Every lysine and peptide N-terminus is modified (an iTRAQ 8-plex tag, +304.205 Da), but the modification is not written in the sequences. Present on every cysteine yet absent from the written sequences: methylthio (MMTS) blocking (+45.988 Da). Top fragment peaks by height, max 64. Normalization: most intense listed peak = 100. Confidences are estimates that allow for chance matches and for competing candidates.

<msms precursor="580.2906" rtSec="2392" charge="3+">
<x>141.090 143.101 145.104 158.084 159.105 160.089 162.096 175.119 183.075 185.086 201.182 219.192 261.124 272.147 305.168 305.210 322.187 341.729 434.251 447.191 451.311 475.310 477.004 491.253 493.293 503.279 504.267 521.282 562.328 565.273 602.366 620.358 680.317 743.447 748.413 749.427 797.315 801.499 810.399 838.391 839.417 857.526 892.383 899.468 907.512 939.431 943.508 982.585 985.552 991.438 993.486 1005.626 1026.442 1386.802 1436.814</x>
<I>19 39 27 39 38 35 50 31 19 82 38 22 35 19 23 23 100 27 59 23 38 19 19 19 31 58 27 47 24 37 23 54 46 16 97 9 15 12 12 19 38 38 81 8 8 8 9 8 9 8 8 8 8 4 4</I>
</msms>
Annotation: 175.119 [y1 +R] | 322.187 [y2 +F] | 565.273 [y4 +QD] | 892.383 [y7 +PDD] | 991.438 [y8 +V] | 434.251 [b1 +E] | 521.282 [b2 +S] | 620.358 [b3 +V] | 748.413 [b4 +Q] | 503.279 [b2-H2O] | 493.293 [a2] | 305.210 [whole tag]
Best candidate: ESVQVPDDQDFR
Conf.: 99%
Alternative assignments: -
Formula: C67[13C]7H115N20[15N]O27
Calculated monoisotopic mass: 1737.8476 Da
Precursor error: +1.3 ppm
Bond coverage: 8 of 11
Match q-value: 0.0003
Species: Homo sapiens
Precursor neutral mass: 1737.850 Da

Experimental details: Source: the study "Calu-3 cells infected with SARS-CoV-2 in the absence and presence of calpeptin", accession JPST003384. Sample origin: Homo sapiens. Sample conditions: strain: Calu-3; material: cells. Enzyme: trypsin. The instrument was TripleTOF 5600.